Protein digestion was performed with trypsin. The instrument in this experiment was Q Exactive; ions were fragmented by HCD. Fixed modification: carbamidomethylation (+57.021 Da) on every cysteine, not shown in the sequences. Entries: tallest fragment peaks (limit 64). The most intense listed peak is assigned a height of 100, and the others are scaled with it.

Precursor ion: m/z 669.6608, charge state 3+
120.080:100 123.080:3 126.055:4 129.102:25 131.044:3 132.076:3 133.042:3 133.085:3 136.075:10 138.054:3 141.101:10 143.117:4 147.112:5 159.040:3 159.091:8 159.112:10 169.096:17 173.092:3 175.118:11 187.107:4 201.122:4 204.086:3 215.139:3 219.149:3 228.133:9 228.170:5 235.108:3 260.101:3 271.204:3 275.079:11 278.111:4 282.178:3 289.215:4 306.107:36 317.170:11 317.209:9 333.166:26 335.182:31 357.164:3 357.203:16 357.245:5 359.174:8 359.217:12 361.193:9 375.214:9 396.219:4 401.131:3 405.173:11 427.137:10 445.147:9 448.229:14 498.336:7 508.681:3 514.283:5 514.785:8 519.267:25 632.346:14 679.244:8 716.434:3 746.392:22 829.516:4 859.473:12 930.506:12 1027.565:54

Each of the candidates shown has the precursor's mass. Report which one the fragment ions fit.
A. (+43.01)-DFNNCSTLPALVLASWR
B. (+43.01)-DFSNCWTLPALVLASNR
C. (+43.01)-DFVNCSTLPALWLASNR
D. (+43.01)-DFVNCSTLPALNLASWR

D

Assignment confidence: strong
Matched peaks: 175.118 -> y1; 361.193 -> y2; 448.229 -> y3; 519.267 -> y4; 632.346 -> y5; 746.392 -> y6; 859.473 -> y7; 930.506 -> y8; 1027.565 -> y9; 514.283 -> y9 2+; 159.040 -> b1; 306.107 -> b2; 405.173 -> b3; 679.244 -> b5; 131.044 -> a1; 278.111 -> a2; 141.101 -> internal-PA-CO; 169.096 -> internal-PA; 215.139 -> internal-TL; 228.133 -> internal-LN; 275.079 -> internal-NC; 282.178 -> internal-LPA; 396.219 -> internal-PALN; 120.080 -> immonium F; 133.042 -> immonium C(cam); 159.091 -> immonium W